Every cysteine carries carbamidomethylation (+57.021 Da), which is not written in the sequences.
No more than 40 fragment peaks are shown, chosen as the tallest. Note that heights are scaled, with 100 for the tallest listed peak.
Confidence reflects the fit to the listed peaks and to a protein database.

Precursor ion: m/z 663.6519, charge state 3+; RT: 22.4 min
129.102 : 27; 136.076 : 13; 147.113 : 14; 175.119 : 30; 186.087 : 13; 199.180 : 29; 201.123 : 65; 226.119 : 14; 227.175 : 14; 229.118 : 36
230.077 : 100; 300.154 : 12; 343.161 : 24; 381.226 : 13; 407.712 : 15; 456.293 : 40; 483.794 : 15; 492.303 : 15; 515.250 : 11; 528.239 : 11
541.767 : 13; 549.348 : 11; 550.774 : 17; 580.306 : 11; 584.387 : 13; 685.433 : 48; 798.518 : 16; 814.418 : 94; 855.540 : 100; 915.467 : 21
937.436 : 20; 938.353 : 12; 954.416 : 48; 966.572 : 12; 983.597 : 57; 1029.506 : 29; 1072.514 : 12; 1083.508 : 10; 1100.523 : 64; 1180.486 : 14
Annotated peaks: 147.11 -> y1, 381.23 -> y3, 1072.51 -> y9, 129.10 -> y1-H2O, 528.24 -> y9-NH3++, 136.08 -> Y immonium
Peptide candidates: {"AASVVESCINYQQGTPHK": "possible"}
Precursor neutral mass: 1987.934 Da

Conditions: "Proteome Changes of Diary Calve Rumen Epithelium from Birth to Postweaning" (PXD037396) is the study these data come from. The sample comes from Bos taurus. Experimental condition: strain: Holstein; material: rumen epithelium. The digestion used trypsin. The instrument was Q Exactive HF, and the fragmentation method was HCD.